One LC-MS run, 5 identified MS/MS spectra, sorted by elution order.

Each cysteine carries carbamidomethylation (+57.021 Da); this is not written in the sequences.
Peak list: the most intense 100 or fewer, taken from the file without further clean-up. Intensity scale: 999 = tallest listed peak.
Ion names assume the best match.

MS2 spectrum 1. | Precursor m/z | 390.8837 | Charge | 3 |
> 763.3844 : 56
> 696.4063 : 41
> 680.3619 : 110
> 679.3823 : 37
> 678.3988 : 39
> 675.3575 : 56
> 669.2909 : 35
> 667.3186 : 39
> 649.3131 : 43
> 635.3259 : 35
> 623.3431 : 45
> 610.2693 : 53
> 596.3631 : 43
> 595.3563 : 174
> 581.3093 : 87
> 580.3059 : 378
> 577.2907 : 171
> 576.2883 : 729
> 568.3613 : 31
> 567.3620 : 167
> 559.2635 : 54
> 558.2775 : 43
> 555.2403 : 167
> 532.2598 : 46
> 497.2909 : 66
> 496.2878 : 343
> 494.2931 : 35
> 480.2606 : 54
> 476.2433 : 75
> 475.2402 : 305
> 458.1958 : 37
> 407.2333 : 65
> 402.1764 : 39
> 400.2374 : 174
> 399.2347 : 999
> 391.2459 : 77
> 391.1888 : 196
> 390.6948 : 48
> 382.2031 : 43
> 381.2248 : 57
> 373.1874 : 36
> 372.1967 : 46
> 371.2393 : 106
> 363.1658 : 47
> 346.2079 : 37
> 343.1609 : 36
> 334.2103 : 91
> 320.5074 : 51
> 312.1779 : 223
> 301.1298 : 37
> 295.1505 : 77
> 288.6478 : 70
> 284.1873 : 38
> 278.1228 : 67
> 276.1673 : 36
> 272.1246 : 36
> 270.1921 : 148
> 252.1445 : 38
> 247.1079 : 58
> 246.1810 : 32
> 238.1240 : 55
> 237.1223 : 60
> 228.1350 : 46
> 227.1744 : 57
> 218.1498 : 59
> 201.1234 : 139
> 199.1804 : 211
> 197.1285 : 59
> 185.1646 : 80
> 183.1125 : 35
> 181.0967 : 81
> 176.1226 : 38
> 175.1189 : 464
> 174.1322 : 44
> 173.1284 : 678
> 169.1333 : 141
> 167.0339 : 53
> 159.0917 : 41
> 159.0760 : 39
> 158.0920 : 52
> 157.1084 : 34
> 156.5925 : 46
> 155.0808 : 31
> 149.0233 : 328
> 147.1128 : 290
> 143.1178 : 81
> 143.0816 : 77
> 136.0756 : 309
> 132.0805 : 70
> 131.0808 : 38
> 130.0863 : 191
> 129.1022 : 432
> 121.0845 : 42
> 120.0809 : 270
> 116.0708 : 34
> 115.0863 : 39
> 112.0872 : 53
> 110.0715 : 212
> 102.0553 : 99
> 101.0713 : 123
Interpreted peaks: 175.1189 y1 +R | 312.1779 y2 +H | 156.5925 y2++ | 475.2402 y3 +Y | 576.2883 y4 +T | 288.6478 y4++ | 675.3575 y5 +V | 270.1921 b2 +RL | 399.2347 b3 +E | 496.2878 b4 +P | 595.3563 b5 +V | 696.4063 b6 +T | 157.1084 y1-H2O | 158.0920 y1-NH3 | 295.1505 y2-NH3 | 558.2775 y4-H2O | 559.2635 y4-NH3 | 381.2248 b3-H2O | 678.3988 b6-H2O | 679.3823 b6-NH3 | 371.2393 a3 | 567.3620 a5 | 169.1333 internal PV-CO | 173.1284 internal VT-CO | 183.1125 internal VT-H2O | 197.1285 internal PV | 201.1234 internal VT | 301.1298 internal YH | 402.1764 internal TYH | 102.0553 E immonium | 110.0715 H immonium | 112.0872 R-NH3 immonium | 136.0756 Y immonium | 174.1322 internal VT-CO 13C | 176.1226 y1 13C | 400.2374 b3 13C | 476.2433 y3 13C | 497.2909 b4 13C | 568.3613 a5 13C | 577.2907 y4 13C | 596.3631 b5 13C
Rank 1: RLEPVTYHR
Reliability: 99%
Chemical formula: C52H83N17O14
Bond coverage: 7 of 8

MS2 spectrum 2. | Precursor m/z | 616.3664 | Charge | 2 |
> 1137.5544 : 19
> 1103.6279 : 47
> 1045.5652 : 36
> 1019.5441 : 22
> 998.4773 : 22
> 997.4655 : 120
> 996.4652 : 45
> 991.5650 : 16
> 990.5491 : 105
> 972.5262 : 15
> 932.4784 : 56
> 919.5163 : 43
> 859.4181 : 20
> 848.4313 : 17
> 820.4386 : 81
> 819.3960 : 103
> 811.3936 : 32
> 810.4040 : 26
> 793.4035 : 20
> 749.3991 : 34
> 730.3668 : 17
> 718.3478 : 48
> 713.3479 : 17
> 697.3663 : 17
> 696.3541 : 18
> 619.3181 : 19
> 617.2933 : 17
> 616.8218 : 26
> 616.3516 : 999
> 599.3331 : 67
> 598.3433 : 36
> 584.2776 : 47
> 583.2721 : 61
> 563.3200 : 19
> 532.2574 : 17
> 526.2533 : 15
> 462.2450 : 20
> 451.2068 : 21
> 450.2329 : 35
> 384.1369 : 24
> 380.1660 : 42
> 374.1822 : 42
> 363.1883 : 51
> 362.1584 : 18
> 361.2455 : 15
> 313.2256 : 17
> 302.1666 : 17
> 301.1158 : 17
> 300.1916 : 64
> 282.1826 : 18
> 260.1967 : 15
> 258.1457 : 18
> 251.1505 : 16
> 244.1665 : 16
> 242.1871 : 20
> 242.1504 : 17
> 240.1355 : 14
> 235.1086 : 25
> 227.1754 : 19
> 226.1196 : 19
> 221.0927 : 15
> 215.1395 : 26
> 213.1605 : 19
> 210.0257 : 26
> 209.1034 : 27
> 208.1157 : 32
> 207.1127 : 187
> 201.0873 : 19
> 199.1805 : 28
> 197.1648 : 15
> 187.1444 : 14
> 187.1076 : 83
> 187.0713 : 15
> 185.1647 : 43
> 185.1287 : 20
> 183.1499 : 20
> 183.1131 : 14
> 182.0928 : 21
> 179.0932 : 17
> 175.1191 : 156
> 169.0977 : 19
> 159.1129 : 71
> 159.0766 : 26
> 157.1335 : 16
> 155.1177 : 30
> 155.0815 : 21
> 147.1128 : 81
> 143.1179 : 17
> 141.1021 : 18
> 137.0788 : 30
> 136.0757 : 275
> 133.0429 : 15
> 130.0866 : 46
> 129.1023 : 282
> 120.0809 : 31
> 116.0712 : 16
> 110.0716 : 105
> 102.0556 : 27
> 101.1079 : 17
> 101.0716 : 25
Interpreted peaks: 147.1128 y1 +K | 260.1967 y2 +L | 361.2455 y3 +T | 749.3991 y7 | 820.4386 y8 +A | 919.5163 y9 +V | 990.5491 y10 +A | 1103.6279 y11 +L | 242.1871 b2 +KL | 313.2256 b3 +A | 972.5262 b10 | 129.1023 y1-H2O | 130.0866 y1-NH3 | 101.1079 a1 | 102.0556 E immonium
Rank 1: KLAVASATETLK
Reliability: 90%
Chemical formula: C54H98N14O18
Bond coverage: 8 of 11

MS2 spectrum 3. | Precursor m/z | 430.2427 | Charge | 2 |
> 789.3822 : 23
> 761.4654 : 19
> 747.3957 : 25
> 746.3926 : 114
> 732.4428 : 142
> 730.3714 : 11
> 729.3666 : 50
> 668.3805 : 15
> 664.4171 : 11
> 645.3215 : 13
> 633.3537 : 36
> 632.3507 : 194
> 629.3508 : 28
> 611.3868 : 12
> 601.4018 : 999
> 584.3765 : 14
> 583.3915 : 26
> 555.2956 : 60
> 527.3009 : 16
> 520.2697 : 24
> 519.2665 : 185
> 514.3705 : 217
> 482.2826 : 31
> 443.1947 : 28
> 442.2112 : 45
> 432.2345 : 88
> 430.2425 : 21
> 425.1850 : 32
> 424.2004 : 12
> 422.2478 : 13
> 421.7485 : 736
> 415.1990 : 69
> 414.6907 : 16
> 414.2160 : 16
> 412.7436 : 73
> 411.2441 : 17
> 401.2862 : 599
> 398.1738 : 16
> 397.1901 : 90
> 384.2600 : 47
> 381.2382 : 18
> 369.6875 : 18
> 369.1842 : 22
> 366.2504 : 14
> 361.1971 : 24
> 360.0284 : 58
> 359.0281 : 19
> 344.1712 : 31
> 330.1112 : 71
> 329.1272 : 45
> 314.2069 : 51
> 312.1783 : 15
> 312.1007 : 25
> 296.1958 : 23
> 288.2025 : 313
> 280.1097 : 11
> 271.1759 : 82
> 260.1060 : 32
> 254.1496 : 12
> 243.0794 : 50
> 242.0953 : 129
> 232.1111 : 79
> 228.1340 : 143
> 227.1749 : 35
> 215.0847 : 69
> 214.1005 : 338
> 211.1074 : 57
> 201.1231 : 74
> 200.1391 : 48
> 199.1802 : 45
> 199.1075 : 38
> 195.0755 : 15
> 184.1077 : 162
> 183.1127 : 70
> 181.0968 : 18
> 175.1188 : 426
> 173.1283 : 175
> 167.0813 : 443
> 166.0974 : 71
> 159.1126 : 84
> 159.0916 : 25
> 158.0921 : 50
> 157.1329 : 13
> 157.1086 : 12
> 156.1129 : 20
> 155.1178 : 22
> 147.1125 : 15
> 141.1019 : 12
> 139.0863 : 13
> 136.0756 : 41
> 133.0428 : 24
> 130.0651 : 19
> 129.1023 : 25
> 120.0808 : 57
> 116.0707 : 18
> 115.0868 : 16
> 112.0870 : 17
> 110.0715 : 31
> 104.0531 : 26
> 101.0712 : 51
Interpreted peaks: 175.1188 y1 +R | 361.1971 y2 +W | 432.2345 y3 +A | 519.2665 y4 +S | 632.3507 y5 +L | 746.3926 y6 +N | 228.1340 b2 +LN | 157.1086 y1-H2O | 158.0921 y1-NH3 | 344.1712 y2-NH3 | 729.3666 y6-NH3 | 211.1074 b2-NH3 | 200.1391 a2 | 430.2425 prec++ | 112.0870 R-NH3 immonium | 159.0916 W immonium | 520.2697 y4 13C | 633.3537 y5 13C | 730.3714 y6-NH3 13C | 747.3957 y6 13C
Rank 1: LNLSAWR
Reliability: 99%
Chemical formula: C39H62N12O10
Bond coverage: 6 of 6

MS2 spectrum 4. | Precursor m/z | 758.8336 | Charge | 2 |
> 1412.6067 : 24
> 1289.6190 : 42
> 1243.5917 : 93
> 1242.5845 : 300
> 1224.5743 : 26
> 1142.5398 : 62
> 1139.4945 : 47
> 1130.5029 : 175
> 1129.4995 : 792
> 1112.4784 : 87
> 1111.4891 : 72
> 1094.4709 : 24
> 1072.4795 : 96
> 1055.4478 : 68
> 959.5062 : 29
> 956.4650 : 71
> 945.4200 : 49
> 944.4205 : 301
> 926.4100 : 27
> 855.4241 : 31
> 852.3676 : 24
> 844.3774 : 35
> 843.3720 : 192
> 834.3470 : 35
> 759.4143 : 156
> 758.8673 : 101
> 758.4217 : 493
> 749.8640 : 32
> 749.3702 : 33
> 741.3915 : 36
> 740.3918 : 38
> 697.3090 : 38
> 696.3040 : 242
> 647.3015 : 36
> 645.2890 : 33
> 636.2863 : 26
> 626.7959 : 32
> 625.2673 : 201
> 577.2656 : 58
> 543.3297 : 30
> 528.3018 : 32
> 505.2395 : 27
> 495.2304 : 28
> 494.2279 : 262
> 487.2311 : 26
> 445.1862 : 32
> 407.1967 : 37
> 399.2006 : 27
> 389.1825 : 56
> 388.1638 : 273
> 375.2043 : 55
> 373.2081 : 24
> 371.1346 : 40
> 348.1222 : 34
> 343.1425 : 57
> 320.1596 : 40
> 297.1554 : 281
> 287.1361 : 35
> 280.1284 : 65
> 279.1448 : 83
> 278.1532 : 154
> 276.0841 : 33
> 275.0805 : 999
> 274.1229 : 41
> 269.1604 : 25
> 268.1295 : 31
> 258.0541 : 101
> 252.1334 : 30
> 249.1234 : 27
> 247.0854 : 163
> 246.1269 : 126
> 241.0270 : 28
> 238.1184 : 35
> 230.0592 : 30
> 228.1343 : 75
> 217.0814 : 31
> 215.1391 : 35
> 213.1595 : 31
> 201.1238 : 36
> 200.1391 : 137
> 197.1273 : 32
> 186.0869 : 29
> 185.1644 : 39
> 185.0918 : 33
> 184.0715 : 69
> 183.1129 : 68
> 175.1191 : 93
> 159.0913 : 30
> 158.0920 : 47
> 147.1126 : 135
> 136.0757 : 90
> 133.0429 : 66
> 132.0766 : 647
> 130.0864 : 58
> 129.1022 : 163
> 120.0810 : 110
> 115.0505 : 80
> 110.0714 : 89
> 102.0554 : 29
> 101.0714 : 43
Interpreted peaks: 147.1126 y1 +K | 278.1532 y2 +M | 407.1967 y3 +E | 494.2279 y4 +S | 625.2673 y5 +M | 696.3040 y6 +A | 843.3720 y7 +F | 944.4205 y8 +T | 1072.4795 y9 +Q | 1129.4995 y10 +G | 1242.5845 y11 +I | 275.0805 b2 +NC | 388.1638 b3 +I | 445.1862 b4 +G | 129.1022 y1-H2O | 130.0864 y1-NH3 | 389.1825 y3-H2O | 926.4100 y8-H2O | 1055.4478 y9-NH3 | 1111.4891 y10-H2O | 1112.4784 y10-NH3 | 1224.5743 y11-H2O | 258.0541 b2-NH3 | 371.1346 b3-NH3 | 247.0854 a2 | 158.0920 internal GQ-CO | 186.0869 internal GQ | 217.0814 internal SE | 246.1269 internal CI-CO | 249.1234 internal TF | 274.1229 internal CI | 287.1361 internal GQT | 320.1596 internal TFA | 348.1222 internal MSE | 101.0714 Q immonium | 102.0554 E immonium | 120.0810 F immonium | 133.0429 C(cam) immonium | 276.0841 b2 13C | 495.2304 y4 13C | 697.3090 y6 13C | 844.3774 y7 13C | 945.4200 y8 13C | 1130.5029 y10 13C | 1243.5917 y11 13C
Rank 1: NCIGQTFAMSEMK
Reliability: 99%
Chemical formula: C62H101N17O21S3
Bond coverage: 11 of 12

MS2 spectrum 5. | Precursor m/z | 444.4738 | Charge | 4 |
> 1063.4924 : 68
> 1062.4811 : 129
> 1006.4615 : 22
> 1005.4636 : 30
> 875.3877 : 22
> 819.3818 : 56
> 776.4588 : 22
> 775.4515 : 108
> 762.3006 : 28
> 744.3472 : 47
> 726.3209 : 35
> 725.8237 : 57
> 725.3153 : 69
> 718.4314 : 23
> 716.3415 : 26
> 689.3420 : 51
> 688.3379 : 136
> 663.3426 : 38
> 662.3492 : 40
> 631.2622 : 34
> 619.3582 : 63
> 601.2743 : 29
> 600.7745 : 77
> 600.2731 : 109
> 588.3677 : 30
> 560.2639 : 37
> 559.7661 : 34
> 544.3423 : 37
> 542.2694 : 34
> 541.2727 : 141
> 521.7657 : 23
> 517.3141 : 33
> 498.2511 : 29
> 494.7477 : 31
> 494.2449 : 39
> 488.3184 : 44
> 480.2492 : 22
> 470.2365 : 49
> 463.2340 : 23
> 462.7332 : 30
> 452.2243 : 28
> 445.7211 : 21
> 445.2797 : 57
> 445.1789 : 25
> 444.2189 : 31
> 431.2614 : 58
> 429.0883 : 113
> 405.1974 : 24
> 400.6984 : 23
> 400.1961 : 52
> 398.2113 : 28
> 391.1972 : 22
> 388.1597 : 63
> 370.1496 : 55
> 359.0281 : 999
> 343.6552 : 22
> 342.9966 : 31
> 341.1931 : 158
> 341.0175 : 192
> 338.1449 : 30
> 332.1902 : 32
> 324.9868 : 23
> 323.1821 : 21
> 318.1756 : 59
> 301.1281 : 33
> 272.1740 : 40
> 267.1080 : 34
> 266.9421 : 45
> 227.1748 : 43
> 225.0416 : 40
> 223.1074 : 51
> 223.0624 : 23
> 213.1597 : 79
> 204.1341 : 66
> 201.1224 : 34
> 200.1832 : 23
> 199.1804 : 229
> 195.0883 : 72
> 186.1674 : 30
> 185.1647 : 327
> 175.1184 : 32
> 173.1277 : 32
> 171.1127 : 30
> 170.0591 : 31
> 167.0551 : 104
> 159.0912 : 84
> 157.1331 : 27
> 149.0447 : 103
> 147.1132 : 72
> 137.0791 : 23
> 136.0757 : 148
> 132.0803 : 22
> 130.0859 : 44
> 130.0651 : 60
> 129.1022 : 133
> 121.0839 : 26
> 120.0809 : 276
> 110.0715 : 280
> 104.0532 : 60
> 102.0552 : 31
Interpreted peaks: 147.1132 y1 +K | 204.1341 y2 +G | 341.1931 y3 +H | 470.2365 y4 +E | 541.2727 y5 +A | 688.3379 y6 +F | 819.3818 y7 +M | 1005.4636 y8 +W | 1062.4811 y9 +G | 600.2731 y10++ +H | 725.3153 y12++ +SY | 213.1597 b2 +VL | 129.1022 y1-H2O | 130.0859 y1-NH3 | 323.1821 y3-H2O | 452.2243 y4-H2O | 185.1647 a2 | 338.1449 internal AEH | 370.1496 internal SYH-H2O | 388.1597 internal SYH | 102.0552 E immonium | 104.0532 M immonium | 110.0715 H immonium | 120.0809 F immonium | 136.0757 Y immonium | 159.0912 W immonium | 121.0839 F immonium 13C | 137.0791 Y immonium 13C | 186.1674 a2 13C | 600.7745 y10++ 13C | 601.2743 y10++ 13C2 | 689.3420 y6 13C | 725.8237 y12++ 13C | 726.3209 y12++ 13C2 | 1006.4615 y8 13C | 1063.4924 y9 13C
Rank 1: VLLSYHGWMFAEHGK
Reliability: 99%
Chemical formula: C84H119N21O20S
Bond coverage: 12 of 14

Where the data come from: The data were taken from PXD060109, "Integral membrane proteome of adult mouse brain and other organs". The biological source of the sample is Mus musculus. Proteins were cut into peptides with trypsin.